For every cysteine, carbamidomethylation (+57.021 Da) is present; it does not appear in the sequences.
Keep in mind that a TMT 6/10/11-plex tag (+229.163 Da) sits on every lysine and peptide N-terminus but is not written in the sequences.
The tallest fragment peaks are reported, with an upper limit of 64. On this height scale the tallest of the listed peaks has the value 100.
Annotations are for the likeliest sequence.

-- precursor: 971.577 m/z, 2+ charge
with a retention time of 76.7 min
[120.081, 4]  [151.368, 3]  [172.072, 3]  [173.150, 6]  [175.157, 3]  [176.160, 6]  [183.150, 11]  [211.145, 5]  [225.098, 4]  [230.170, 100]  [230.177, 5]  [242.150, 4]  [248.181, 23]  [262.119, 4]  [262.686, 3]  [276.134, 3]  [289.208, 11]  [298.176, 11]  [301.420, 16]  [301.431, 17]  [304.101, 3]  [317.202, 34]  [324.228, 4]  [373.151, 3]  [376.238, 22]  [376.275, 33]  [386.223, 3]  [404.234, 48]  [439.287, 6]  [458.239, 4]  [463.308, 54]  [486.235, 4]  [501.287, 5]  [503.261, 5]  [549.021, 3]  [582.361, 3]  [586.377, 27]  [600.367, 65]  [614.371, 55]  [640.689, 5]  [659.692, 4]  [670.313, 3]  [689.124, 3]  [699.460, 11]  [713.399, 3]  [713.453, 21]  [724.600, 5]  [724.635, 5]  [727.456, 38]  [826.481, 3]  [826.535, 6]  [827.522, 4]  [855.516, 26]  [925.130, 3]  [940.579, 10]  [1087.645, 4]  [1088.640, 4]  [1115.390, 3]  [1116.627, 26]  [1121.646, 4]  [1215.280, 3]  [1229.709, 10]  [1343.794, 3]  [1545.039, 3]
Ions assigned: 376.275: y1 | 463.308: y2 | 600.367: y3 | 713.453: y4 | 826.535: y5 | 940.579: y6 | 1087.645: y7 | 317.202: b1 | 404.234: b2 | 501.287: b3 | 614.371: b4 | 727.456: b5 | 855.516: b6 | 1116.627: b8 | 1229.709: b9 | 582.361: y3-H2O | 386.223: b2-H2O | 289.208: a1 | 376.238: a2 | 586.377: a4 | 699.460: a5 | 827.522: a6 | 183.150: int PL-CO | 211.145: int PL | 225.098: int HS | 242.150: int IQ | 262.119: int FN | 276.134: int QF | 298.176: int SPL | 324.228: int PLI | 503.261: int IQFN | 713.399: int PLIQFN | 120.081: immonium F | 230.170: cleaved tag | 1088.640: y7 M+1
Matches: {"SSPLIQFNLLHSK": "90%"}
Intensity explained: 82%; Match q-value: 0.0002; Source protein: AP-2 complex subunit alpha-2 (Ap2a2, P17427); Location: 516-528

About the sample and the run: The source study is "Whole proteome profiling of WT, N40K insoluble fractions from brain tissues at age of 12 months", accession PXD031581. Sample: Mus musculus. Conditions of this sample: run type: fraction series; material: hippocampus; time: 12 months of age; extract: RIPA-insoluble fraction (8 M urea, 2% SDS); tmt mix: wild type and N40K transgenic; fraction: 36. The protein sample was treated with trypsin for digestion. MS/MS on Q Exactive HF, fragmentation by HCD.